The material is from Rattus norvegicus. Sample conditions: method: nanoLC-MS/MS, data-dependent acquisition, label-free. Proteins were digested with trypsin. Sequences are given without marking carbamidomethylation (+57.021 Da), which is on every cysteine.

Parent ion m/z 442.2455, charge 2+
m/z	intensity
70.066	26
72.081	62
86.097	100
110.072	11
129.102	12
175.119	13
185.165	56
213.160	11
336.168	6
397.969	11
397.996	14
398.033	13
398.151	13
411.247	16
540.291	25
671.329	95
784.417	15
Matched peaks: 72.081: imm V; 86.097: imm L/I; 110.072: imm H; 175.119: y1; 185.165: a2; 213.160: b2; 336.168: y5^2; 398.151: int(MEH); 411.247: y3; 540.291: y4; 671.329: y5; 784.417: y6
Ranking: {"VIMEHVR": 0.99}
Intensity explained: 85%
From protein: Similar to carboxypeptidase A4 (Predicted) (Cpa4, A6IEG9)
Residues: 411-417
Species: Rattus norvegicus